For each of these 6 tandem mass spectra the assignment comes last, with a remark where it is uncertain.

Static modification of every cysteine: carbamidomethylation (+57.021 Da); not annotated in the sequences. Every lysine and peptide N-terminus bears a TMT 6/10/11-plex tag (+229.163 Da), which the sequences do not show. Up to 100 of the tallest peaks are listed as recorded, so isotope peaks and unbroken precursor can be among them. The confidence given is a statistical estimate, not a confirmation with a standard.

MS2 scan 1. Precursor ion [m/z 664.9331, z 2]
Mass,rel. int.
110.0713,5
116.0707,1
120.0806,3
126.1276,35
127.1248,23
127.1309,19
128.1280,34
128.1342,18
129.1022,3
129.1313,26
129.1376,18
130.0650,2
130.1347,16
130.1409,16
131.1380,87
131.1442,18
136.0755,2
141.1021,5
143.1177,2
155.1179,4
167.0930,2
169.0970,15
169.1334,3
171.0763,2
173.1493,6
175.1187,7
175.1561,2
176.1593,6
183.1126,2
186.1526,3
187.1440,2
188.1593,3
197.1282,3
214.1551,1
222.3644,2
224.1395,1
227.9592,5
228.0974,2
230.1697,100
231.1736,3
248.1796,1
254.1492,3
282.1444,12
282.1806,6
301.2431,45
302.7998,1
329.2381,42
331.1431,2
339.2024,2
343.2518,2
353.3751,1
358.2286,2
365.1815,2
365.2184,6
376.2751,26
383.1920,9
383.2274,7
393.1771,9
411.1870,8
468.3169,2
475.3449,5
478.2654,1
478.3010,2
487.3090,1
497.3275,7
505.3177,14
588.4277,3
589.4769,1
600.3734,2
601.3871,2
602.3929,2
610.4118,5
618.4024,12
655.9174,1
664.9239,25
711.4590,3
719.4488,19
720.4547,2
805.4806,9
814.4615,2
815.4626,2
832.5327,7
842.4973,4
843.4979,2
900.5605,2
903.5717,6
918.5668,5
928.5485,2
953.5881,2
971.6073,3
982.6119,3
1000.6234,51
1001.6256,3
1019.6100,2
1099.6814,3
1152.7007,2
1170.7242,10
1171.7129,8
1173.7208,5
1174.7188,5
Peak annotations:
- y1, 376.28
- y2, 505.32
- y3, 618.40
- y4, 719.45
- y5, 832.53
- y6, 903.57
- y7, 1000.62
- b1, 329.24
- b3, 497.33
- b4, 610.41
- b5, 711.46
- b7, 953.59
- y2-18, 487.31
- y7-18, 982.61
- a1, 301.24
- internal PA-28, 141.10
- internal PA, 169.10
- internal PAI, 282.18
- internal PAIT, 383.23
- whole tag, 230.17
- reporter ion, 126.13
- reporter ion, 127.12
- reporter ion, 127.13
- reporter ion, 128.13
- reporter ion, 128.13
- reporter ion, 129.13
- reporter ion, 129.14
- reporter ion, 130.13
- reporter ion, 130.14
- reporter ion, 131.14
- reporter ion, 131.14
- whole tag M+1, 231.17
- y4 M+1, 720.45
- y7 M+1, 1001.63
Interpretation: VPAITIEK (very high, 98%)
Modified residues: only the fixed ones
Precursor error: +2.7 ppm
Share of listed intensity explained: 74%
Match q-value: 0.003
From protein: Farmer, isoform H (frm, B7Z0B9)
Residues: 758-765
Stretches of unproven order: none

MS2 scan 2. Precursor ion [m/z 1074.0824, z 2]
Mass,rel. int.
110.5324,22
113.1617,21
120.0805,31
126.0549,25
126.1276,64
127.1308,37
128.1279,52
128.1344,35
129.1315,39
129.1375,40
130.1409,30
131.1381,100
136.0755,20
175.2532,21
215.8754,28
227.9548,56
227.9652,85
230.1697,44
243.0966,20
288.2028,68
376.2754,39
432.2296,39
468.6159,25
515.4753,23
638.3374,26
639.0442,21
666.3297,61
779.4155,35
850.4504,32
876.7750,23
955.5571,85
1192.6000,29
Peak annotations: none
Interpretation: unidentified

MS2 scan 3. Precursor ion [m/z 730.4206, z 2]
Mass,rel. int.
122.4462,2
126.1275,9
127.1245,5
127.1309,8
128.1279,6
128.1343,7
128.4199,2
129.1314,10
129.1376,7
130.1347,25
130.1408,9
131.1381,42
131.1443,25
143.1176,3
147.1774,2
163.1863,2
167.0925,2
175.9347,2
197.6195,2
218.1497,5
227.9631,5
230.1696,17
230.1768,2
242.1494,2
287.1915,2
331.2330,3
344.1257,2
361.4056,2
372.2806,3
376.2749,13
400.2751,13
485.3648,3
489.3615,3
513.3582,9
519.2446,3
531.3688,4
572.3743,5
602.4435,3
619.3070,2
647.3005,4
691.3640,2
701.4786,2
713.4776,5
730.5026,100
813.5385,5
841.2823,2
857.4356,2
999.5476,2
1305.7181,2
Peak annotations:
- y1, 376.27
- y6, 813.54
- b2, 519.24
- b3, 647.30
- b5, 857.44
- a3, 619.31
- whole tag, 230.17
- reporter ion, 126.13
- reporter ion, 127.12
- reporter ion, 127.13
- reporter ion, 128.13
- reporter ion, 128.13
- reporter ion, 129.13
- reporter ion, 129.14
- reporter ion, 130.13
- reporter ion, 130.14
- reporter ion, 131.14
- reporter ion, 131.14
Interpretation: CEQPLVAGK (low, 55%)

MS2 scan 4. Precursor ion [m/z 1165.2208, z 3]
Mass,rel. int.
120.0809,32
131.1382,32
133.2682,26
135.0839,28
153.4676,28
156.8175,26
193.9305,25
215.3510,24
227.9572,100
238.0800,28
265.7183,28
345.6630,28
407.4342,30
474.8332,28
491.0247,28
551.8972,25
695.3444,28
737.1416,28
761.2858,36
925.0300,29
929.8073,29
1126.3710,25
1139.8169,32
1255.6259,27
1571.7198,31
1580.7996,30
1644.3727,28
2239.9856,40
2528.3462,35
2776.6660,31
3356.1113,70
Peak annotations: none
Interpretation: no reliable match

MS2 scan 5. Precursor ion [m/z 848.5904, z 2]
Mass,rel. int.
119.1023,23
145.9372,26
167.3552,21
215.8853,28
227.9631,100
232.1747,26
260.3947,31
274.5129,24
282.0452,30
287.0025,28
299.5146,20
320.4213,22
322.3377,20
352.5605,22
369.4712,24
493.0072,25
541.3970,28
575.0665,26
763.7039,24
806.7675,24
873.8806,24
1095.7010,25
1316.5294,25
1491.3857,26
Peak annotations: none
Interpretation: unassigned

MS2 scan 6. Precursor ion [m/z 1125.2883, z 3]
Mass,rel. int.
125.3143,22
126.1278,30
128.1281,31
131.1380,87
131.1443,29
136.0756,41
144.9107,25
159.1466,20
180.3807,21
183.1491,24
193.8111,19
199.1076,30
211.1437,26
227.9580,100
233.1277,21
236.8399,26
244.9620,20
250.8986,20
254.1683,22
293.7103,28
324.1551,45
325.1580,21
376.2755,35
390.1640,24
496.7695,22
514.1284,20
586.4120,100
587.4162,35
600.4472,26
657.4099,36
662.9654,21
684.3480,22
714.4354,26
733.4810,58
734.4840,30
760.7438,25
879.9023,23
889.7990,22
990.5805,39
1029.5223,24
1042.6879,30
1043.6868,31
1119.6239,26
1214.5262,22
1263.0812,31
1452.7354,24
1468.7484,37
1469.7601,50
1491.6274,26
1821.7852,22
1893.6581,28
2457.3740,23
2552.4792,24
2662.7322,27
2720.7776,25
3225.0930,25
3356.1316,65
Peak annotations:
- y1, 376.28
- y3, 586.41
- y3(2+), 293.71
- y4, 733.48
- y7, 1042.69
- b4, 657.41
- b5, 714.44
- b7, 990.58
- b8, 1119.62
- b11, 1468.75
- internal PPE, 324.16
- internal PEY, 390.16
- imm(Y), 136.08
- reporter ion, 126.13
- reporter ion, 128.13
- reporter ion, 131.14
- reporter ion, 131.14
- internal PPE M+1, 325.16
- y3 M+1, 587.42
- y4 M+1, 734.48
- y7 M+1, 1043.69
- b11 M+1, 1469.76
Interpretation: LSLNGYLEFSDPPEYLTYPLVFPIK (high, 90%)
Modified residues: only the fixed ones
Precursor error: +3.8 ppm
Share of listed intensity explained: 48%
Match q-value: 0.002
From protein: Protein mesh (mesh, Q0KHY3)
Residues: 212-236
Stretches of unproven order: L1-N4, Y6-L7, F9-D11, P12-Y18, P19-V21, P23-I24

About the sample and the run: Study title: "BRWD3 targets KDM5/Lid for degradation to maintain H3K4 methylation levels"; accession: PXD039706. Sampled organism(s): Drosophila melanogaster. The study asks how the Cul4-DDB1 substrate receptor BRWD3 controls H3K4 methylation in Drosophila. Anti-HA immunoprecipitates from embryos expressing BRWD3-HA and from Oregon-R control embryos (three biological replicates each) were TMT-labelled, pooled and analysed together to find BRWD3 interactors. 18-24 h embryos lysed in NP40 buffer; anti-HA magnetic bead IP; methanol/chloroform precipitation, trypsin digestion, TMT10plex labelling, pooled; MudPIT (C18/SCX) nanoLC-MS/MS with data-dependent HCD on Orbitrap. Sample details: material: embryos; time: 18-24 h after egg laying; extract: anti-HA immunoprecipitation; mixed conditions: BRWD3-HA IP and Oregon-R control IP, 3 replicates each. Protease used: trypsin. Spectra were recorded on Orbitrap Fusion using HCD fragmentation.